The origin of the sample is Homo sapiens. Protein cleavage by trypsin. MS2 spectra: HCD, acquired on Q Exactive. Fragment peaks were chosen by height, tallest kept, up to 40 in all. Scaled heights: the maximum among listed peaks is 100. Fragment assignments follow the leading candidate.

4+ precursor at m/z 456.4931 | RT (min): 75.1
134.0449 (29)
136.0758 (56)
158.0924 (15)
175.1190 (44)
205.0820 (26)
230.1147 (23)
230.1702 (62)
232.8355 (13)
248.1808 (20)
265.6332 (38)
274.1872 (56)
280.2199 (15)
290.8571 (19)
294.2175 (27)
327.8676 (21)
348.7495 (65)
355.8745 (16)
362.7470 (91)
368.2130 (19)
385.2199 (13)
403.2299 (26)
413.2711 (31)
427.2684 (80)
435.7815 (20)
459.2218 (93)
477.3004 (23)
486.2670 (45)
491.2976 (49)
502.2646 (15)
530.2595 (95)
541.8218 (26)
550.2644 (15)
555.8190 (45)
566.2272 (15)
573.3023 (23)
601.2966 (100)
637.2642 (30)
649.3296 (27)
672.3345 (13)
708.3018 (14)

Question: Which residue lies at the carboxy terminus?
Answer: Arginine, symbol R.

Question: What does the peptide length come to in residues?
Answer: 10 residues.

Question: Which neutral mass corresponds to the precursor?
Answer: 1821.943 Da, from (m/z − 1.00728) × 4.

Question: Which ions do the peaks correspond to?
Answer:
- 175.1190: y1
- 274.1872: y2
- 403.2299: y3
- 550.2644: y4
- 294.2175: b1^2
- 362.7470: b2^2
- 427.2684: b3^2
- 491.2976: b4^2
- 327.8676: b4^3
- 555.8190: b5^2
- 158.0924: y1-NH3
- 385.2199: y3-H2O
- 486.2670: y4-CH4SO
- 649.3296: y5-CH4SO
- 136.0758: Imm-Y
- 230.1702: whole tag

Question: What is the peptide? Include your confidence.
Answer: [TMT6plex]-K[TMT6plex]HEQEYM[Oxidation]EVR
ID confidence: near certain

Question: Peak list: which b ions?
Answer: b1, b2, b3, b4 and b5.

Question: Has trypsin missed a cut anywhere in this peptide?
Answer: 1 (after K1).

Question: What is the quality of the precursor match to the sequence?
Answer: We calculate m/z 456.4935, so the error is -0.9 ppm.

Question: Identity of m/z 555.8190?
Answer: The peak at m/z 555.8190 belongs to b5^2, i.e. the first 5 residues (KHEQE), charge 2+.